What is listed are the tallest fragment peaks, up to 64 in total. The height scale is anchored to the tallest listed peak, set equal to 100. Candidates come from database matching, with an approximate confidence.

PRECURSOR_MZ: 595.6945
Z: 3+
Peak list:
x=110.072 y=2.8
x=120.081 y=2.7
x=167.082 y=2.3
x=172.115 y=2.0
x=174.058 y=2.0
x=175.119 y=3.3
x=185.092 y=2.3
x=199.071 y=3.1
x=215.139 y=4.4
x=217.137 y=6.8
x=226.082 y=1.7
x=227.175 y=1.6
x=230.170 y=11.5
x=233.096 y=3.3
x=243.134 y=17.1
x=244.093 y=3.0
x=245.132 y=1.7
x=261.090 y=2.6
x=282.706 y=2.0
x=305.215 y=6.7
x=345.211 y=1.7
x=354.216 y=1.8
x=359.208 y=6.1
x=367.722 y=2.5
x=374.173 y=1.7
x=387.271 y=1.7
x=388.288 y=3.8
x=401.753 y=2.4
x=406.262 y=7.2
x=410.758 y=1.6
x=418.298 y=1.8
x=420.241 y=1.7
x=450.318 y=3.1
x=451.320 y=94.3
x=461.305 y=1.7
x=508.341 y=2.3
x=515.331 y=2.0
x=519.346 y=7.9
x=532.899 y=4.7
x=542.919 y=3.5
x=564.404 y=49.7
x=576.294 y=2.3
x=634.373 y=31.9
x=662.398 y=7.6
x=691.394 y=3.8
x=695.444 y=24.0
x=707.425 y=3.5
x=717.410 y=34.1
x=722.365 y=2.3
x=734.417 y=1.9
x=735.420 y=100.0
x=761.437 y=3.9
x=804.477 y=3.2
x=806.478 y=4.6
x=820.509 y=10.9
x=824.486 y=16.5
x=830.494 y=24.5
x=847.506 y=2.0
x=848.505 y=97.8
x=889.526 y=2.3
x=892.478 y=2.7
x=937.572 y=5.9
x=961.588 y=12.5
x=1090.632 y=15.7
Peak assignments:
- y1 +K[TMTpro], 451.32
- y2 +I, 564.40
- y2++, 282.71
- y3 +M, 695.44
- y4 +E, 824.49
- y5 +I, 937.57
- b1 +[TMTpro]-T, 406.26
- b2 +I, 519.35
- b3 +D, 634.37
- b4 +T, 735.42
- b5 +I, 848.51
- b6 +I, 961.59
- b7 +E, 1090.63
- y4-H2O, 806.48
- b4-H2O, 717.41
- b5-H2O, 830.49
- a4, 707.43
- a5, 820.51
- internal TI, 215.14
- internal MI-CO, 217.14
- internal II, 227.18
- internal EM-CO, 233.10
- internal IE, 243.13
- internal MI, 245.13
- internal EM, 261.09
- internal IEM, 374.17
- intact tag, 305.22
Suggested sequence: [TMTpro]-TIDTIIEMIK[TMTpro]
Confidence in the match: 99%
PTMs: a TMTpro tag on the N-terminus and a TMTpro tag on K10
Error: +0.1 ppm
Share of listed intensity explained: 84%
Cleavages seen: 9 of 9
Species: Python bivittatus
Order not fixed by the main ion series: none

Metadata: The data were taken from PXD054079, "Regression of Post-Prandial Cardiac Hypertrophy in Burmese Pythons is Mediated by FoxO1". Species: Python bivittatus. Experimental condition: material: heart ventricle tissue; mixed: pooled feeding timepoints (TMT multiplex). Digestion: trypsin. Instrument | Q Exactive HF-X. Multiply charged fragments may be listed at their singly charged m/z, since the data were charge-deconvoluted.